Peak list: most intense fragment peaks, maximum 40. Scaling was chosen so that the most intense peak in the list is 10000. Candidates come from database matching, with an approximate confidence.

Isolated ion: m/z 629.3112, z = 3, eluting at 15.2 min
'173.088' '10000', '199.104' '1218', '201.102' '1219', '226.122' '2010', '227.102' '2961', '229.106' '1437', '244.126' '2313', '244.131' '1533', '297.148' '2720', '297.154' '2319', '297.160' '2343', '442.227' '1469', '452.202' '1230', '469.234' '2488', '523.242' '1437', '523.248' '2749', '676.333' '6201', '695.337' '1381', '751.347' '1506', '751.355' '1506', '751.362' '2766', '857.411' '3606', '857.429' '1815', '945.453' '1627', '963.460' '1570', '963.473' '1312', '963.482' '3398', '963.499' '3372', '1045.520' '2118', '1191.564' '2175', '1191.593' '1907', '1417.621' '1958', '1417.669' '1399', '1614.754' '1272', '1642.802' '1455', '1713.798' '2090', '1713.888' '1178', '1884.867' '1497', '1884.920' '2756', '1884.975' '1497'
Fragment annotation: y2 = 173.088 | y3-H2O = 226.122 | y3 = 244.131 | PQA internal = 297.154 | b4 = 442.227 | y5-NH3 = 452.202 | y5 = 469.234 | PEPQA internal = 523.248 | y7 = 695.337 | b16++ = 857.411 | b9-H2O = 945.453 | b9 = 963.482 | b11 = 1191.564 | b13 = 1417.669 | b15 = 1642.802 | b16 = 1713.798
Proposed peptide: SPEKYVTSAPMPEPQAPG
Match probability: 0.90
Chemical formula: C83H128N20O28S
Precursor error: +10.1 ppm
Intensity explained: 45%
Bonds covered: 6 of 17
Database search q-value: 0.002
Stretches of unproven order: S1-K4, Y5-A9, P10-M11, P12-E13, P14-Q15, P17-G18

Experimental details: The sample analysed here came from Homo sapiens. Conditions of this sample: run type: fraction series; strain: IHW09093; material: HLA-homozygous B lymphoblastoid cells; medium: RPMI with 15% fetal bovine serum and sodium pyruvate; extract: HLA-DQ-bound peptides (SPVL3 antibody affinity eluate); fraction: RP-HPLC fraction 20. The peptides were analyzed without enzymatic digestion. The spectra were recorded on TripleTOF 5600.